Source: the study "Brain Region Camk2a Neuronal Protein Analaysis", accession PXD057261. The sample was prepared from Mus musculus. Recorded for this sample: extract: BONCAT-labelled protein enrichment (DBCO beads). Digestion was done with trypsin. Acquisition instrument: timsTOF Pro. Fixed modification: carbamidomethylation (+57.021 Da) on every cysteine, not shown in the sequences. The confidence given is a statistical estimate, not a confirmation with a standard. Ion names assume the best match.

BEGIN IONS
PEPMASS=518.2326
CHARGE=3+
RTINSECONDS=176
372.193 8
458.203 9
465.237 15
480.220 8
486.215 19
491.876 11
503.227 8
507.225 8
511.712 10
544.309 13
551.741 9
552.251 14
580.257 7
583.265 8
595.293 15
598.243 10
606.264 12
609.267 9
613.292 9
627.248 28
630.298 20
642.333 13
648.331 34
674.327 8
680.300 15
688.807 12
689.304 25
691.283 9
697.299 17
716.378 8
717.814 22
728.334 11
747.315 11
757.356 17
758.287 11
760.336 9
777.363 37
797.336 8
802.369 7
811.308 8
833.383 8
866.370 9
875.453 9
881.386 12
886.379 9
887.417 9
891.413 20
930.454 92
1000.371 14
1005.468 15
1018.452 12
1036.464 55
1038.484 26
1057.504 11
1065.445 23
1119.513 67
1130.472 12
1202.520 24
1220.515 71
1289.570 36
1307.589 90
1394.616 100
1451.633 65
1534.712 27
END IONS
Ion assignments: y8^2 = 503.227; y9-NH3^2 = 551.741; y5 = 648.331; y12-H2O^2 = 688.807; y12-NH3^2 = 689.304; y13-NH3^2 = 717.814; y6-NH3 = 760.336; y6 = 777.363; y7 = 891.413; y8 = 1005.468; y9 = 1119.513; y10-H2O = 1202.520; y11-H2O = 1289.570; y11 = 1307.589; y12 = 1394.616; y13 = 1451.633
Putative peptide: TGSSTNNNEEEKSR
ID confidence: confident, 99%
Chemical formula: C58H97N21O29
Theoretical neutral mass: 1551.6761 Da
Explained intensity: 43%
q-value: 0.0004
Species: Mus musculus
Measured neutral mass: 1551.676 Da